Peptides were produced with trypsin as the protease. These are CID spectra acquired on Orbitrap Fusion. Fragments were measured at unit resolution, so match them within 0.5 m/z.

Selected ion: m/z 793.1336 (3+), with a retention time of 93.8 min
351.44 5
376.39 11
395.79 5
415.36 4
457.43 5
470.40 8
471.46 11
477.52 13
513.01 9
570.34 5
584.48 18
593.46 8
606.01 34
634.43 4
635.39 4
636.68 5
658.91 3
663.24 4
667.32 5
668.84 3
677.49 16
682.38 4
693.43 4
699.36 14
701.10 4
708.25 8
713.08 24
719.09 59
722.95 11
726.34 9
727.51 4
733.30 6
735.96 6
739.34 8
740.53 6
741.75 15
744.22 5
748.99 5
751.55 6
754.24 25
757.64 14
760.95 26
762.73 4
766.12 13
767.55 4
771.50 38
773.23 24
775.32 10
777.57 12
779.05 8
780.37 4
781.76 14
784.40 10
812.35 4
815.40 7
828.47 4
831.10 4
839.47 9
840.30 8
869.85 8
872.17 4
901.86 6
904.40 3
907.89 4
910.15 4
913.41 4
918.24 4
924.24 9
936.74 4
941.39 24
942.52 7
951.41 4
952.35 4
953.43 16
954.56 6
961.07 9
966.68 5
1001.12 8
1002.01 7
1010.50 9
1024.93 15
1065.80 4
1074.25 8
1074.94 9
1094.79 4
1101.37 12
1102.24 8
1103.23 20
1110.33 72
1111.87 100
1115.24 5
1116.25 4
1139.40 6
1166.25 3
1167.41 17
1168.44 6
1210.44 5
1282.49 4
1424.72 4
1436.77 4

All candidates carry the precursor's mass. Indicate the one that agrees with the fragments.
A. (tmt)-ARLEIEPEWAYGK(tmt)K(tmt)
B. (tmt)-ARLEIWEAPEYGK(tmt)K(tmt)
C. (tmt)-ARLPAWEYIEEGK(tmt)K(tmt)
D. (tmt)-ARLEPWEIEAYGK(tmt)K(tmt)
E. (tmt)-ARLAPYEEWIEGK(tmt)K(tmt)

(tmt)-ARLEIEPEWAYGK(tmt)K(tmt) (A).

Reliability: very high, 99%
Fragment annotation:
719.09 y8++
606.01 y6++
941.39 b6
713.08 b10++
584.48 b8++
1167.41 b8
953.43 y4
677.49 b9++
699.36 b4
477.52 y4++
376.39 y1
471.46 b6++
784.40 a5
513.01 y5++
961.07 y12++
942.52 b6 isotope
954.56 y4 isotope
1168.44 b8 isotope
733.30 y2
570.34 b3
1436.77 y8
1424.72 b10
812.35 b5
904.40 y11++